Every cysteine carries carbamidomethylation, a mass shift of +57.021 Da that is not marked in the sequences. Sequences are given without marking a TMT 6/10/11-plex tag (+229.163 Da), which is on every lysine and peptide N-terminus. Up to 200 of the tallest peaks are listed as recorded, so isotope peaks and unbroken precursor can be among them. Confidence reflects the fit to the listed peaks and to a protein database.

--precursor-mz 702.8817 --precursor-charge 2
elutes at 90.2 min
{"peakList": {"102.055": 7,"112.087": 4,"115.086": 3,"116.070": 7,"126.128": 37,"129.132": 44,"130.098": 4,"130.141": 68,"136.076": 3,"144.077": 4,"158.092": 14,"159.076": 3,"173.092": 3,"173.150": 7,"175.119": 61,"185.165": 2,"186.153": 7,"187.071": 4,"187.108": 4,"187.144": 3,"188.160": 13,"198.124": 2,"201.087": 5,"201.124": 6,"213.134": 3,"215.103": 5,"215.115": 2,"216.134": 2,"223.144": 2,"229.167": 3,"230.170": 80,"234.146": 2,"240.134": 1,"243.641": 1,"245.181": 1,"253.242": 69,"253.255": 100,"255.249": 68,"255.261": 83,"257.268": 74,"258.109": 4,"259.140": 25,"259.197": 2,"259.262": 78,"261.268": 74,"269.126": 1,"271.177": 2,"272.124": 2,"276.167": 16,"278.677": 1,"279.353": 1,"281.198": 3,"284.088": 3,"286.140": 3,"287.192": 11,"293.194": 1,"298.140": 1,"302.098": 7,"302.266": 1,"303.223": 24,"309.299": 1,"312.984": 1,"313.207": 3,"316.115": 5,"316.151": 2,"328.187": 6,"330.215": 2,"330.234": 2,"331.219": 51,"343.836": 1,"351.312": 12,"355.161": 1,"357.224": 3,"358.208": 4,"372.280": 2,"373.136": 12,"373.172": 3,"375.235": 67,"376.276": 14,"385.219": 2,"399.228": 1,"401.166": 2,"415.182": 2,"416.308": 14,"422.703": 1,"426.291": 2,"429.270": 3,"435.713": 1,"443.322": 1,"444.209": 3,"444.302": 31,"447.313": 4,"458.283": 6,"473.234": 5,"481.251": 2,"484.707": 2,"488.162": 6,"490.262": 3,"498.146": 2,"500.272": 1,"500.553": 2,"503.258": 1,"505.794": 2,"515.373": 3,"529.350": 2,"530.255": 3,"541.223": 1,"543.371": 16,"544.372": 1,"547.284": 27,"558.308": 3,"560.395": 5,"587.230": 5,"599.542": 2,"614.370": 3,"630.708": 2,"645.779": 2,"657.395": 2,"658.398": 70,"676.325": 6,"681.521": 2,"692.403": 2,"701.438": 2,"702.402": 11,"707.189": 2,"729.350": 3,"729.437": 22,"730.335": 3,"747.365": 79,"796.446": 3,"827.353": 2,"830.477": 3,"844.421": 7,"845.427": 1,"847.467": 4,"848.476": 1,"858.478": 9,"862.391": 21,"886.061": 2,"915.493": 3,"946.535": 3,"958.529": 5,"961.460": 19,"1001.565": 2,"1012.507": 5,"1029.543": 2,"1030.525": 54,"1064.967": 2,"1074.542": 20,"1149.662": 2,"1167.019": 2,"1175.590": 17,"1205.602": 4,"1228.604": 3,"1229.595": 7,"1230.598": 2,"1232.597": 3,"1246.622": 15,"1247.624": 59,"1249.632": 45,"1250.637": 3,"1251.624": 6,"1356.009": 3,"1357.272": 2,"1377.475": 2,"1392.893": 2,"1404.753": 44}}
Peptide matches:
- TIVDAEGDVTR, almost certain
Modified residues: only the fixed ones | Mass error: +2.1 ppm | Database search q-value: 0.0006 | Protein: Aldehyde dehydrogenase domain-containing protein (MGAL_10B070901, A0A8B6EUV2) | Precursor neutral mass: 1403.749 Da | Order not fixed by the main ion series: none
Annotated peaks:
ion	m/z
cleaved tag	230.170
y7	747.365
b4	658.398
tag reporter	130.141
y3	375.235
y1	175.119
b8	1030.525
b1	331.219
prec	1404.753
tag reporter	129.132
tag reporter	126.128
b2	444.302
y5	547.284
y2-NH3	259.140
a1	303.223
b5	729.437
y8	862.391
y10	1074.542
y9	961.460
y2	276.167
b3	543.371
y1-NH3	158.092
a2	416.308
internal DAEG	373.136
b6	858.478
Imm-E	102.055
internal EGD	302.098
y6	676.325
internal IVD	328.187
y4-NH3	473.234
b8-H2O	1012.507
internal DAE	316.115
y3-NH3	358.208
Imm-R-NH3	112.087
internal AEG	258.109
y4	490.262
b7	915.493
y5-NH3	530.255
internal EGD-H2O	284.088
internal GDVT	373.172
internal VDA	286.140
y3-H2O	357.224
a3	515.373
y7-H2O	729.350
y7-NH3	730.335
a6	830.477
internal EGDV	401.166
b2-H2O	426.291
internal GDV	272.124
a5	701.438
internal DVT	316.151
internal VDAE	415.182
internal DVT-H2O	298.140
b3 M+1	544.372

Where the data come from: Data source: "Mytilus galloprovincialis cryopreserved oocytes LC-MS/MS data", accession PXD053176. The sample was prepared from Mytilus galloprovincialis. Sample conditions: material: oocytes; multiplexed conditions: seawater control, DMSO 1.5 M, ethylene glycol 1.5 M, each cryoprotectant with flash freezing or monitored slow freezing; fraction: 2. The peptides result from digestion with trypsin. Run on LTQ Orbitrap Elite.